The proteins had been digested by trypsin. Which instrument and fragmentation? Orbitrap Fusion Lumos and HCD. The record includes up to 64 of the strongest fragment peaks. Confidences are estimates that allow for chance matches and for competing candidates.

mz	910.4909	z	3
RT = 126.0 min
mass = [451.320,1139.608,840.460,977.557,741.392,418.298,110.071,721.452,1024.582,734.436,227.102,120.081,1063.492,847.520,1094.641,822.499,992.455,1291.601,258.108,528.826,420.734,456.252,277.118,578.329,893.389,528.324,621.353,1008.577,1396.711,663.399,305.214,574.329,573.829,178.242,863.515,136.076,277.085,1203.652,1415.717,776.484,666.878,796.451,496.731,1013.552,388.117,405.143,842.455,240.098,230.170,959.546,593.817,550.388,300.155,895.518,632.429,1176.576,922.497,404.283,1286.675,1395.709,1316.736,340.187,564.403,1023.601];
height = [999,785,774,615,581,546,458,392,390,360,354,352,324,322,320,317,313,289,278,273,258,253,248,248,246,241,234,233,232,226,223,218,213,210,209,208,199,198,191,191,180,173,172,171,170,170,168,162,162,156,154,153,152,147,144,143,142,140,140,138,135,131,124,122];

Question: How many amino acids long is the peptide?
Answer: Number of residues: 19.

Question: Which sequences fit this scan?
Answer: [+304.2071]-VASTLSNPELFEEWTGNVK[+304.2071], probability 99%

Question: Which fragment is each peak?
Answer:
451.320,y1
977.557,b7
721.452,y4
120.081,immonium F
822.499,y5
1008.577,y6
1396.711,y9-NH3
663.399,b4
305.214,cleaved tag
863.515,b6
1203.652,b9
776.484,b5
959.546,b7-H2O
550.388,y2
404.283,b1
1316.736,b10
340.187,PEL internal